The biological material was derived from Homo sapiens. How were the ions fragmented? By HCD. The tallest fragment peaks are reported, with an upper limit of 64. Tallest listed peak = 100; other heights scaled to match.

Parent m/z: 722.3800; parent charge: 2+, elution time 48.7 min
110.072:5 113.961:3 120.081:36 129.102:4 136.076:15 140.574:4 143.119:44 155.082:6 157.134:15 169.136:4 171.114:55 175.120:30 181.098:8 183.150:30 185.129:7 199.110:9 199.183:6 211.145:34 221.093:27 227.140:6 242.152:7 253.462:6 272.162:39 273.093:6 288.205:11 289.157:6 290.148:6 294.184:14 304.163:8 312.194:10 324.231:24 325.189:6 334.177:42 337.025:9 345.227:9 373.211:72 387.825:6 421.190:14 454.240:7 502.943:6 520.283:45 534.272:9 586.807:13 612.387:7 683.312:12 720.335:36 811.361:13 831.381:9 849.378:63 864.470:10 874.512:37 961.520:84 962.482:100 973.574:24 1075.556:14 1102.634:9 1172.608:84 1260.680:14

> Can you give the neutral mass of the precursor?
1442.745 Da, calculated as (m/z − 1.00728) × 2.

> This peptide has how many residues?
Residue count: 13.

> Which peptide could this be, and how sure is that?
AVTPLLEDALMDR (confident)

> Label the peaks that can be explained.
1172.608: y10
849.378: y7
171.114: b2
143.119: a2
272.162: b3
720.335: y6
175.120: y1
324.231: internal-PLL
294.184: internal-TPL-H2O
421.190: y3
1075.556: y9
586.807: y10++
312.194: internal-TPL
831.381: y7-H2O
534.272: y4
290.148: y2